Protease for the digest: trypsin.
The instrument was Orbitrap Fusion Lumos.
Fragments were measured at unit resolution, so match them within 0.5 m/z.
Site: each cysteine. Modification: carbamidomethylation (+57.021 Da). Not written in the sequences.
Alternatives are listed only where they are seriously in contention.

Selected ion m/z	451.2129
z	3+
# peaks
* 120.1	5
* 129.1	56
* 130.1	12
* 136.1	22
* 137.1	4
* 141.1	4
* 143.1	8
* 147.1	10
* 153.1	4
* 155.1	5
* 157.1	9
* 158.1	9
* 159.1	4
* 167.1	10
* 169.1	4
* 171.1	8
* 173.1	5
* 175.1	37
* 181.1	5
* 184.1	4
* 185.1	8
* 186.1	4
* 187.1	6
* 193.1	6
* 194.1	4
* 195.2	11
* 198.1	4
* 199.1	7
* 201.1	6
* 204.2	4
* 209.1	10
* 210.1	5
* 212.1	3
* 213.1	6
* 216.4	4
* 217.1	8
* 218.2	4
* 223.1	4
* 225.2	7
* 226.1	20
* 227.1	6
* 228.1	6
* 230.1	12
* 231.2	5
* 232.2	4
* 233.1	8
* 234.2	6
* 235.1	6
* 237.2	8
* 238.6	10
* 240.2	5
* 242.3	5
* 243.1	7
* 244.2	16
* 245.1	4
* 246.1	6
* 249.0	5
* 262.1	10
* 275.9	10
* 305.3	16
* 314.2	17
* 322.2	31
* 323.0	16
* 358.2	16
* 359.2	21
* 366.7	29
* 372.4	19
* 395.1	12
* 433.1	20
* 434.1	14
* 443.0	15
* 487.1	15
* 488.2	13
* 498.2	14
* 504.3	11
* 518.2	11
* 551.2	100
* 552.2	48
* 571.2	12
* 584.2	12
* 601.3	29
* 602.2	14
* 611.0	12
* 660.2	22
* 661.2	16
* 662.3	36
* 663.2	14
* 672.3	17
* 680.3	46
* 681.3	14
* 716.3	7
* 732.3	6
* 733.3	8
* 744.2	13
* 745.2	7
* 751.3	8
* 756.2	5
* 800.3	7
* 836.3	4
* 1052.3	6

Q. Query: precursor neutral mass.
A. Taking the proton mass 1.00728 off the m/z and then multiplying by 3 gives 1350.617 Da.

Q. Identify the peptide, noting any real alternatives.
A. NKDENAETQFR 0.99

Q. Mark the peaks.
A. {"y1": 175.1, "y2": 322.2, "y4": 551.2, "y5": 680.3, "y6": 751.3, "y8^2": 498.2, "b2": 243.1, "b3": 358.2, "b4": 487.1, "b4^2": 244.2, "b5": 601.3, "b6": 672.3, "y1-H2O": 157.1, "y1-NH3": 158.1, "y6-H2O": 733.3, "y7^2 or y3-NH3": 433.1, "imm F": 120.1, "y4 isotope": 552.2, "b5 isotope": 602.2, "y5 isotope": 681.3}

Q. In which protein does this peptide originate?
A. DnaJ homolog subfamily C member 1 (DNAJC1, Q96KC8), residues 97 to 107.

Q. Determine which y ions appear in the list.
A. y1, y2, y4, y5, y6 and y8.